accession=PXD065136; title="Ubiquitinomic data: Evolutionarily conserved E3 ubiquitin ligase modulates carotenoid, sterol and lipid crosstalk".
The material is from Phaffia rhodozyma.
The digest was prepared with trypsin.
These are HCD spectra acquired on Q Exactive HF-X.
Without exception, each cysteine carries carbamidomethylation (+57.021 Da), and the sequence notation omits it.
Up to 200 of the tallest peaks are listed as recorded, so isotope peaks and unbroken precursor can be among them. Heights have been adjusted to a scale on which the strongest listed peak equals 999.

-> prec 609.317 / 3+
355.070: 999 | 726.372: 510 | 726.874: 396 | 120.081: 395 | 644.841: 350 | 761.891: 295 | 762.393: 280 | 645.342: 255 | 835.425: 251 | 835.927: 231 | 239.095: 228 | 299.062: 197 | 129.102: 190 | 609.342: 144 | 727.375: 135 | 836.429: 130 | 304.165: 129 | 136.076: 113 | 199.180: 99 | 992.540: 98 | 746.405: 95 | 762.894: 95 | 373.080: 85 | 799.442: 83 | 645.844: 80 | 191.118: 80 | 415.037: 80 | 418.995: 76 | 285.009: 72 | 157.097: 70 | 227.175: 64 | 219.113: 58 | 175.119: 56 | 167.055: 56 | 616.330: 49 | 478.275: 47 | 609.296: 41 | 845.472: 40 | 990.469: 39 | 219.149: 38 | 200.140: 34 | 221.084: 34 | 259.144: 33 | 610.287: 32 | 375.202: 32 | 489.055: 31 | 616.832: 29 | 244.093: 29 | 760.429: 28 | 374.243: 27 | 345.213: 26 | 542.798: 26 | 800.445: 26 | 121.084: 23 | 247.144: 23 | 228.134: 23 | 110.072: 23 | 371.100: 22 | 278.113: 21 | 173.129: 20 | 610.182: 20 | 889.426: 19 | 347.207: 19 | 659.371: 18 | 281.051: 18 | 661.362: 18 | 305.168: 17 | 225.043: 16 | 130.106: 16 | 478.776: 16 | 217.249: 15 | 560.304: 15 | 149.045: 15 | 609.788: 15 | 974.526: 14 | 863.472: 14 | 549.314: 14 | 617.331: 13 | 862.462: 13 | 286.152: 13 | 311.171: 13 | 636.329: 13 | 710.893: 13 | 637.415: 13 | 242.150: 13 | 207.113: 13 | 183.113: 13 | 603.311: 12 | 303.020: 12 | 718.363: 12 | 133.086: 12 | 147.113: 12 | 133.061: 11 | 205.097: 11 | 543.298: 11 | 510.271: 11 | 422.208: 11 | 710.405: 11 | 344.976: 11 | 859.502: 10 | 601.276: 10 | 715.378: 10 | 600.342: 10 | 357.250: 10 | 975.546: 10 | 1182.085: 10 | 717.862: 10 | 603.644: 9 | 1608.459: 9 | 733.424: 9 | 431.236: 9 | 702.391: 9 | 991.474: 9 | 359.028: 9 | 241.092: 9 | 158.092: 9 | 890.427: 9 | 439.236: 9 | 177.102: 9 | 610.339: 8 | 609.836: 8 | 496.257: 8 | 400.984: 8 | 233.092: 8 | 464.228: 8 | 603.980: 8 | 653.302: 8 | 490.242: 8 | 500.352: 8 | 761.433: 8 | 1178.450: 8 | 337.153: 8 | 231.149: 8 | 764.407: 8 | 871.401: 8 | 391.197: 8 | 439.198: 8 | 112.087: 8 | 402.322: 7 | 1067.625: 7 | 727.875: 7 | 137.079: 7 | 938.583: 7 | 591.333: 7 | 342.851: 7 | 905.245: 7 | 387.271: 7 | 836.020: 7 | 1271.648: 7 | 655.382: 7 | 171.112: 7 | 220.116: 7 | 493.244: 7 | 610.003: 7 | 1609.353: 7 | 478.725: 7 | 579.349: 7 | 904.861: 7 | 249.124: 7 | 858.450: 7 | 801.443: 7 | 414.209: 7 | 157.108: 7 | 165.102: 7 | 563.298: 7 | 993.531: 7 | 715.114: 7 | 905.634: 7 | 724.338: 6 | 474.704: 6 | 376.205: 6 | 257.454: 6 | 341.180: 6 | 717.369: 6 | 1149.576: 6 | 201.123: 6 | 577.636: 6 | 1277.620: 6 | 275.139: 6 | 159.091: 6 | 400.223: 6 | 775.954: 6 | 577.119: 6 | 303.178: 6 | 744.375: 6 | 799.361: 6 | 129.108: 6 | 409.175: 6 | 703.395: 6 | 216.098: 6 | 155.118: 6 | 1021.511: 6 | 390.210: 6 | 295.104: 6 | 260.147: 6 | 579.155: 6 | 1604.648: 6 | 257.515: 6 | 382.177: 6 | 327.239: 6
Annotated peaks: y1 +R (175.12); y2 +Q (303.18); y3 +Q (431.24); y6 +SAI (702.39); y7 +P (799.44); y7++ (400.22); y8++ +R (478.28); y9++ +E (542.80); y10++ +F (616.33); y11++ +G (644.84); y12++ +Y (726.37); y13++ +A (761.89); y14++ +F (835.43); b2 +GV (157.10); b3 +F (304.17); b4 +A (375.20); b8 (871.40); y1-H2O (157.11); y1-NH3 (158.09); y3-NH3 (414.21); y11-NH3 (1271.65); y11-NH3++ (636.33); y12-H2O++ (717.37); y12-NH3++ (717.86); b3-H2O (286.15); b7-H2O (724.34); a2 (129.10); a4 (347.21); precursor-H2O+++ (603.31); internal-GF-CO (177.10); internal-FA-CO (191.12); internal-GF (205.10); internal-FA (219.11); internal-VF-CO (219.15); internal-IQ (242.15); internal-VF (247.14); internal-FAY (382.18); internal-FAYG (439.20); internal-GFER (490.24); R-NH3 immonium (112.09); F immonium (120.08); Y immonium (136.08); F immonium M+1 (121.08); a2 M+1 (130.11); Y immonium M+1 (137.08); internal-FA M+1 (220.12); b3 M+1 (305.17); b4 M+1 (376.21); y8++ M+1 (478.78); y9++ M+1 (543.30); precursor-H2O+++ M+1 (603.64); precursor-H2O+++ M+2 (603.98); y10++ M+1 (616.83); y10++ M+2 (617.33); y11++ M+1 (645.34); y11++ M+2 (645.84); y6 M+1 (703.40); y12-NH3++ M+1 (718.36); y12++ M+1 (726.87); y12++ M+2 (727.38); y12++ M+3 (727.88); y13++ M+1 (762.39); y13++ M+2 (762.89); y7 M+1 (800.45); y7 M+2 (801.44); y14++ M+1 (835.93); y14++ M+2 (836.43)
ID: GVFAYGFERPSAIQQR
Certainty: high, 99%
Chemical formula: C83H124N24O23
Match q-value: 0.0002
Organism: Phaffia rhodozyma
Precursor neutral mass: 1824.929 Da